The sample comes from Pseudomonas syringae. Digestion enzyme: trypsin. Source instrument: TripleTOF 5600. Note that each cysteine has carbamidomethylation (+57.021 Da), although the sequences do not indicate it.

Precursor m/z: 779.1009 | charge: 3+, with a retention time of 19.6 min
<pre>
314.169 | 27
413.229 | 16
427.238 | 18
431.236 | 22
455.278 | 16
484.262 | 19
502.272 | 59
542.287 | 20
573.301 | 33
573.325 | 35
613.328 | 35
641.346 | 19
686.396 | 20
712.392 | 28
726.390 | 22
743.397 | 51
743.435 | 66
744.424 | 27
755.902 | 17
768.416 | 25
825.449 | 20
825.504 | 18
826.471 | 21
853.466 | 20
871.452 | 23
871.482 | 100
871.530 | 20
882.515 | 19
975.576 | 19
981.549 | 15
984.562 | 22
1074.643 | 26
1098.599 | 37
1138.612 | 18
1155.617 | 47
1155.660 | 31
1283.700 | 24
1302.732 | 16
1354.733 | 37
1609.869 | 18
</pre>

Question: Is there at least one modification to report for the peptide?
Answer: No, none to report.

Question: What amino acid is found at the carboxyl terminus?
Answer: R = arginine.

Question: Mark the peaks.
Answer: 431.24 is y3; 502.27 is y4; 573.30 is y5; 686.40 is y6; 871.48 is y8; 984.56 is y9; 1098.60 is y10; 1155.62 is y11; 1283.70 is y12; 1354.73 is y13; 755.90 is y15(2+); 1609.87 is y16; 314.17 is b3; 542.29 is b5; 613.33 is b6; 726.39 is b7; 981.55 is b10; 484.26 is y9-NH3(2+); 1138.61 is y11-NH3; 853.47 is y17-NH3(2+)

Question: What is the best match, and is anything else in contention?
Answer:
1. LAELDALVGVAQGNIQGLAAQQR [0.99]

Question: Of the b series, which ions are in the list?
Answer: b3, b5, b6, b7 and b10.

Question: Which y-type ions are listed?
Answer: y3, y4, y5, y6, y8, y9, y10, y11, y12, y13, y15 and y16.